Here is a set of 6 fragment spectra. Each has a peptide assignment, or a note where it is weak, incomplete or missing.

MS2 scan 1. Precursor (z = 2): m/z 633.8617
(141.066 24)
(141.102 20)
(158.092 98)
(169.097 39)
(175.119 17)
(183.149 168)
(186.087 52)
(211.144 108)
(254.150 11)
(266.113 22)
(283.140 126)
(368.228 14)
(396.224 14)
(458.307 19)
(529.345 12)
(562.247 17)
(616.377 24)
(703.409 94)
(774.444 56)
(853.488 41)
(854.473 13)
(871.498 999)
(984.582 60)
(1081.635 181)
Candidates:
1. NAPLPASSAGLLR - 99%
Mass error: -0.3 ppm
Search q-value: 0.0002
Protein: Preprotein translocase subunit SecG (secB, A0A060HC39)
Precursor neutral mass: 1265.709 Da
Labelled peaks:
(141.066 24) (?)
(141.102 20) (int(AP-CO))
(158.092 98) (a_2)
(169.097 39) (int(AP))
(175.119 17) (y_1)
(183.149 168) (int(PL-CO))
(186.087 52) (b_2)
(211.144 108) (int(PL))
(254.150 11) (?)
(266.113 22) (b_3-NH3)
(283.140 126) (b_3)
(368.228 14) (a_4)
(396.224 14) (b_4)
(458.307 19) (y_4)
(529.345 12) (y_5)
(562.247 17) (?)
(616.377 24) (y_6)
(703.409 94) (y_7)
(774.444 56) (y_8)
(853.488 41) (y_9-H2O)
(854.473 13) (y_9-NH3)
(871.498 999) (y_9)
(984.582 60) (y_10)
(1081.635 181) (y_11)

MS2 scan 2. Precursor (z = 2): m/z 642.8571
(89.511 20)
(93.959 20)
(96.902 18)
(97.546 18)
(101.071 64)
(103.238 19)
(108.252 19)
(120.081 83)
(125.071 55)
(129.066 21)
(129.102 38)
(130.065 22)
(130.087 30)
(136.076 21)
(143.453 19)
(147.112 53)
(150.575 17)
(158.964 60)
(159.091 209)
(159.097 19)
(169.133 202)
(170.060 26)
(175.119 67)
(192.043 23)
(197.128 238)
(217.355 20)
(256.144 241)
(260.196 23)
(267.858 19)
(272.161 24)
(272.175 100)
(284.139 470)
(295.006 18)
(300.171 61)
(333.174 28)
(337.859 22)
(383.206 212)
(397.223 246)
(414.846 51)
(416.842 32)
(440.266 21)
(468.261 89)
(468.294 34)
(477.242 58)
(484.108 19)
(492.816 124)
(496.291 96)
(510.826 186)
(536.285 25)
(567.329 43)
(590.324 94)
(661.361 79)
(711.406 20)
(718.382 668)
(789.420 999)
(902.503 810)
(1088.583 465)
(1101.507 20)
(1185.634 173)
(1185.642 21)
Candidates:
1. VPWLAGAISSQR - 99%
Mass error: +0.8 ppm
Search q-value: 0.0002
Protein: Copper resistance protein CopC/CopD (NVIE_014310, A0A060HR63)
Precursor neutral mass: 1283.700 Da
Labelled peaks:
(89.511 20) (?)
(93.959 20) (?)
(96.902 18) (?)
(97.546 18) (?)
(101.071 64) (immonium Q)
(103.238 19) (?)
(108.252 19) (?)
(120.081 83) (?)
(125.071 55) (?)
(129.066 21) (int(AG))
(129.102 38) (?)
(130.065 22) (?)
(130.087 30) (?)
(136.076 21) (?)
(143.453 19) (?)
(147.112 53) (?)
(150.575 17) (?)
(158.964 60) (?)
(159.091 209) (immonium W)
(159.097 19) (?)
(169.133 202) (a_2)
(170.060 26) (?)
(175.119 67) (y_1)
(192.043 23) (?)
(197.128 238) (b_2)
(217.355 20) (?)
(256.144 241) (int(PW-CO))
(260.196 23) (?)
(267.858 19) (?)
(272.161 24) (int(AIS))
(272.175 100) (int(WL-CO))
(284.139 470) (int(PW))
(295.006 18) (?)
(300.171 61) (int(WL))
(333.174 28) (?)
(337.859 22) (?)
(383.206 212) (b_3)
(397.223 246) (int(PWL))
(414.846 51) (?)
(416.842 32) (?)
(440.266 21) (?)
(468.261 89) (int(PWLA))
(468.294 34) (a_4)
(477.242 58) (y_4)
(484.108 19) (?)
(492.816 124) (?)
(496.291 96) (b_4)
(510.826 186) (?)
(536.285 25) (y_10-NH3++)
(567.329 43) (b_5)
(590.324 94) (y_5)
(661.361 79) (y_6)
(711.406 20) (?)
(718.382 668) (y_7)
(789.420 999) (y_8)
(902.503 810) (y_9)
(1088.583 465) (y_10)
(1101.507 20) (?)
(1185.634 173) (y_11)
(1185.642 21) (?)

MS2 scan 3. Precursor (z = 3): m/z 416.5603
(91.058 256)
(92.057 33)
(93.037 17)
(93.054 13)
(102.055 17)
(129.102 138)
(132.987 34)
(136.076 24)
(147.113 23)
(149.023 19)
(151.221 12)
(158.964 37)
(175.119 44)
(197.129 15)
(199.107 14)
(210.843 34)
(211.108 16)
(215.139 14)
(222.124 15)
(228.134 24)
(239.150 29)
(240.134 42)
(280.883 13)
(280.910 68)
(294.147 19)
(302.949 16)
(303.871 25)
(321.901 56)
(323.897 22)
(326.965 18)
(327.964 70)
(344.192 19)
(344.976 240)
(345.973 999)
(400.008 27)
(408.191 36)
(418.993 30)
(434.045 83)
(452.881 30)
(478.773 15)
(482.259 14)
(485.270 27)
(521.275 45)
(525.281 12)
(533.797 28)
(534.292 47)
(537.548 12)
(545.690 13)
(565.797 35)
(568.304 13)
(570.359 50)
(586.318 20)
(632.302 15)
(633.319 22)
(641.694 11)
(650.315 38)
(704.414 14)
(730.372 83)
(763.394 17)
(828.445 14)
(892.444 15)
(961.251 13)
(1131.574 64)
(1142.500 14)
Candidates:
1. VQKEIEINM[+15.9949]K - 90%
Mass error: -0.0 ppm
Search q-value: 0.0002
Protein: Radical SAM domain protein (NVIE_028400, A0A060HKS1)
Precursor neutral mass: 1246.659 Da
Labelled peaks:
(91.058 256) (?)
(92.057 33) (?)
(93.037 17) (?)
(93.054 13) (?)
(102.055 17) (immonium E)
(129.102 138) (y_1-H2O)
(132.987 34) (?)
(136.076 24) (?)
(147.113 23) (y_1)
(149.023 19) (?)
(151.221 12) (?)
(158.964 37) (?)
(175.119 44) (?)
(197.129 15) (?)
(199.107 14) (?)
(210.843 34) (?)
(211.108 16) (b_2-NH3)
(215.139 14) (?)
(222.124 15) (?)
(228.134 24) (b_2)
(239.150 29) (?)
(240.134 42) (?)
(280.883 13) (?)
(280.910 68) (?)
(294.147 19) (y_2)
(302.949 16) (?)
(303.871 25) (?)
(321.901 56) (?)
(323.897 22) (?)
(326.965 18) (?)
(327.964 70) (?)
(344.192 19) (y_3-CH4SO)
(344.976 240) (?)
(345.973 999) (?)
(400.008 27) (?)
(408.191 36) (y_3)
(418.993 30) (?)
(434.045 83) (?)
(452.881 30) (?)
(478.773 15) (?)
(482.259 14) (?)
(485.270 27) (b_4)
(521.275 45) (y_4)
(525.281 12) (?)
(533.797 28) (?)
(534.292 47) (?)
(537.548 12) (?)
(545.690 13) (?)
(565.797 35) (y_9-H2O++)
(568.304 13) (?)
(570.359 50) (?)
(586.318 20) (y_5-CH4SO)
(632.302 15) (y_5-H2O)
(633.319 22) (?)
(641.694 11) (?)
(650.315 38) (y_5)
(704.414 14) (?)
(730.372 83) (?)
(763.394 17) (y_6)
(828.445 14) (y_7-CH4SO)
(892.444 15) (y_7)
(961.251 13) (?)
(1131.574 64) (y_9-NH3)
(1142.500 14) (?)

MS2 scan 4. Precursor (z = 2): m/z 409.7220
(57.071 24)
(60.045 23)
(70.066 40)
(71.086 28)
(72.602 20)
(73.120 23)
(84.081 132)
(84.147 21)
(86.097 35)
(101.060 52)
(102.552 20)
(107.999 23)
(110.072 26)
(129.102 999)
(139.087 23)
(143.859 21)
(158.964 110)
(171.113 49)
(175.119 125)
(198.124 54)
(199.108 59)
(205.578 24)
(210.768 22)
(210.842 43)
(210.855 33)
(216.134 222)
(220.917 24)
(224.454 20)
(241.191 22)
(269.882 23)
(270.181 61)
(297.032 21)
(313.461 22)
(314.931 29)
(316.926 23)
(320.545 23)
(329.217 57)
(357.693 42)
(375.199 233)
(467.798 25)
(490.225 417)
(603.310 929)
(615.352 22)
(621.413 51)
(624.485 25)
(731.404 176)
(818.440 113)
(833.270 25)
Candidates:
1. SKLDAER - 99%
Mass error: +0.1 ppm
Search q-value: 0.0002
Protein: A-type ATP synthase subunit E (atpE, A0A060HIZ5)
Precursor neutral mass: 817.429 Da
Labelled peaks:
(57.071 24) (?)
(60.045 23) (a_1)
(70.066 40) (?)
(71.086 28) (?)
(72.602 20) (?)
(73.120 23) (?)
(84.081 132) (immonium K-NH3)
(84.147 21) (?)
(86.097 35) (immonium L/I)
(101.060 52) (?)
(102.552 20) (?)
(107.999 23) (?)
(110.072 26) (?)
(129.102 999) (?)
(139.087 23) (?)
(143.859 21) (?)
(158.964 110) (?)
(171.113 49) (?)
(175.119 125) (y_1)
(198.124 54) (b_2-H2O)
(199.108 59) (b_2-NH3)
(205.578 24) (?)
(210.768 22) (?)
(210.842 43) (?)
(210.855 33) (?)
(216.134 222) (b_2)
(220.917 24) (?)
(224.454 20) (?)
(241.191 22) (?)
(269.882 23) (?)
(270.181 61) (?)
(297.032 21) (?)
(313.461 22) (?)
(314.931 29) (?)
(316.926 23) (?)
(320.545 23) (?)
(329.217 57) (b_3)
(357.693 42) (y_6-NH3++)
(375.199 233) (y_3)
(467.798 25) (?)
(490.225 417) (y_4)
(603.310 929) (y_5)
(615.352 22) (?)
(621.413 51) (?)
(624.485 25) (?)
(731.404 176) (y_6)
(818.440 113) (parent)
(833.270 25) (?)

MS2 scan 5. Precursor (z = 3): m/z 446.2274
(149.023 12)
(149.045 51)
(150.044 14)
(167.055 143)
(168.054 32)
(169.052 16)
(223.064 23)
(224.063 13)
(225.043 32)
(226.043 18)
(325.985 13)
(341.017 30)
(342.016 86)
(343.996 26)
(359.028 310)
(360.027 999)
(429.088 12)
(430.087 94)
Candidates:
1. IM[+15.9949]KETNDWRK - 60%
Precursor neutral mass: 1335.660 Da
Labelled peaks: none

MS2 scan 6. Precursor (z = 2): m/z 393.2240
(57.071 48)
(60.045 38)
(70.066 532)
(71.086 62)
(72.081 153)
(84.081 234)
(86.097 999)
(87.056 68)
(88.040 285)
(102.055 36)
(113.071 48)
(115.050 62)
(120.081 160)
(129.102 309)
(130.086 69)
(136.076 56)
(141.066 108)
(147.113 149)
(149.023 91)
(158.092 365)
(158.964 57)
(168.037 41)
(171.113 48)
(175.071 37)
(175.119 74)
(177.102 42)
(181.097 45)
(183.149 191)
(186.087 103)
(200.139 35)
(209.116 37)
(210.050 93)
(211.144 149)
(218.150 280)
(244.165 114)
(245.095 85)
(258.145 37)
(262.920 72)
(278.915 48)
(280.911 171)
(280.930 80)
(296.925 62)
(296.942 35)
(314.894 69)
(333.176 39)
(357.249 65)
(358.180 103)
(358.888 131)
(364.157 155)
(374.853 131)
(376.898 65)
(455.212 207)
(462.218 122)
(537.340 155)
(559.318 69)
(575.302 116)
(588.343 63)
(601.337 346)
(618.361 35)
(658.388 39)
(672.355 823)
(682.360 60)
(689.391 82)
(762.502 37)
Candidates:
1. IPIEDAK - 99%
Mass error: +0.5 ppm
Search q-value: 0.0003
Protein: Peptidyl-prolyl cis-trans isomerase (NVIE_012080, A0A060HPH9)
Precursor neutral mass: 784.433 Da
Labelled peaks:
(57.071 48) (?)
(60.045 38) (?)
(70.066 532) (immonium P)
(71.086 62) (?)
(72.081 153) (?)
(84.081 234) (immonium K-NH3)
(86.097 999) (immonium L/I)
(87.056 68) (?)
(88.040 285) (immonium D)
(102.055 36) (immonium E)
(113.071 48) (?)
(115.050 62) (?)
(120.081 160) (?)
(129.102 309) (y_1-H2O)
(130.086 69) (y_1-NH3)
(136.076 56) (?)
(141.066 108) (?)
(147.113 149) (y_1)
(149.023 91) (?)
(158.092 365) (?)
(158.964 57) (?)
(168.037 41) (?)
(171.113 48) (?)
(175.071 37) (?)
(175.119 74) (?)
(177.102 42) (?)
(181.097 45) (?)
(183.149 191) (a_2)
(186.087 103) (?)
(200.139 35) (y_2-H2O)
(209.116 37) (?)
(210.050 93) (?)
(211.144 149) (b_2)
(218.150 280) (y_2)
(244.165 114) (?)
(245.095 85) (?)
(258.145 37) (?)
(262.920 72) (?)
(278.915 48) (?)
(280.911 171) (?)
(280.930 80) (?)
(296.925 62) (?)
(296.942 35) (?)
(314.894 69) (?)
(333.176 39) (y_3)
(357.249 65) (?)
(358.180 103) (?)
(358.888 131) (?)
(364.157 155) (?)
(374.853 131) (?)
(376.898 65) (?)
(455.212 207) (int(PIED))
(462.218 122) (y_4)
(537.340 155) (?)
(559.318 69) (?)
(575.302 116) (y_5)
(588.343 63) (?)
(601.337 346) (?)
(618.361 35) (?)
(658.388 39) (?)
(672.355 823) (y_6)
(682.360 60) (?)
(689.391 82) (?)
(762.502 37) (?)

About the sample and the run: The specimen is from Nitrososphaera viennensis EN76. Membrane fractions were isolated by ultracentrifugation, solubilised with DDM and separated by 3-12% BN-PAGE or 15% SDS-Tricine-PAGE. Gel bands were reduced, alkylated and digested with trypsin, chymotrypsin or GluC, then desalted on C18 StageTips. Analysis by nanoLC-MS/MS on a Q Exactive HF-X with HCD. Enzyme: trypsin. The peak lists were processed by MaxQuant, which moves fragments of known charge to their 1+ m/z.